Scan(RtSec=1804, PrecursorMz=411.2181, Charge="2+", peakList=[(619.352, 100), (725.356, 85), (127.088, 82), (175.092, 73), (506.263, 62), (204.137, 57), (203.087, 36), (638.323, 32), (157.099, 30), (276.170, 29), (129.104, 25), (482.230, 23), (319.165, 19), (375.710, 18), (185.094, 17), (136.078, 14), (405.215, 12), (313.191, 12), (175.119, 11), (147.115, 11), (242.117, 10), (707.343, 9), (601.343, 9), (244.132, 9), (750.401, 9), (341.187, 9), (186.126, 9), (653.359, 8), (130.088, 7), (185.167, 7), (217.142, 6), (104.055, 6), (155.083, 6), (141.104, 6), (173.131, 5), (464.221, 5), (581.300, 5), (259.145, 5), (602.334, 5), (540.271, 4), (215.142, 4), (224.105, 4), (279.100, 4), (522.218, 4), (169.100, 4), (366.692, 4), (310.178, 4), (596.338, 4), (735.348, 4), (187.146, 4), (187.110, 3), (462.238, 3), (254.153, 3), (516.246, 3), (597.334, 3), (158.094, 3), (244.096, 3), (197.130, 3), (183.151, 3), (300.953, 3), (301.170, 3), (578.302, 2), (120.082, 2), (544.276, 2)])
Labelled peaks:
104.055,imm. M
158.094,y1-17
175.092,a2
175.119,y1
203.087,b2
259.145,y2-17
276.170,y2
301.170,y5-18^2
310.178,y5^2
366.692,y6-18^2
405.215,y3
506.263,y4
601.343,y5-18
619.352,y5
Proposed sequence: AMLTETR
Estimated confidence: 0.99
Molecular formula: C33H60N10O12S
Theoretical neutral mass: 820.4113 Da
Mass error: +12.6 ppm
Explained intensity: 37%
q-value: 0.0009
Measured neutral mass: 820.422 Da

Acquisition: Sample details: material: bacterial cells; medium: meat simulation medium; time: exponential growth phase. Protease: trypsin. Precursors were fragmented using HCD; instrument: Q Exactive HF-X.